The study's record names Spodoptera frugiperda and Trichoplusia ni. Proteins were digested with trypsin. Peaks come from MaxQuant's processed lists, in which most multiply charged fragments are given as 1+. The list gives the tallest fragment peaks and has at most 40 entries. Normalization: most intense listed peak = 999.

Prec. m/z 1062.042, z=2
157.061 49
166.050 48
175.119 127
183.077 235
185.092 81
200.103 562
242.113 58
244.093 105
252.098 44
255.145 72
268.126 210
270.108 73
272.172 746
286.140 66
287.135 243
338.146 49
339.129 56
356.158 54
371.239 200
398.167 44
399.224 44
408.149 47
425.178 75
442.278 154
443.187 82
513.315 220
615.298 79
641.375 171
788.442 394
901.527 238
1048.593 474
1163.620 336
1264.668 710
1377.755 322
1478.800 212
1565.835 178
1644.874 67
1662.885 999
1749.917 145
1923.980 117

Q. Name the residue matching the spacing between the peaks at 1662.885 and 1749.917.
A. That is a gap of 87.032, so it matches serine (S) (residue mass 87.032).

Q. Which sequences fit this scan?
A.
* AQSSSPSTLTDFLFQAAVPR	99%

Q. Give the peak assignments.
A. 1662.89 [y15]; 272.17 [y2]; 1264.67 [y11]; 200.10 [b2]; 1048.59 [y9]; 788.44 [y7]; 1163.62 [y10]; 1377.76 [y12]; 287.14 [b3]; 901.53 [y8]; 183.08 [b2-17]; 513.32 [y5]; 1478.80 [y13]; 268.13 [internal PST-18]; 371.24 [y3]; 1565.84 [y14]; 641.38 [y6]; 442.28 [y4]; 1749.92 [y16]; 175.12 [y1]; 1923.98 [y18]; 443.19 [b5-18]; 185.09 [internal SP]; 615.30 [internal PSTLTD]; 270.11 [b3-17]; 255.15 [y2-17]; 1644.87 [y15-18]; 286.14 [internal PST]; 356.16 [b4-18]; 399.22 [internal PSTL]

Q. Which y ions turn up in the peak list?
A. y1, y2, y3, y4, y5, y6, y7, y8, y9, y10, y11, y12, y13, y14, y15, y16 and y18.

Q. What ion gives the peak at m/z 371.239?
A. Peak at m/z 371.239, assigned y3: the last 3 residues (VPR), charge 1+.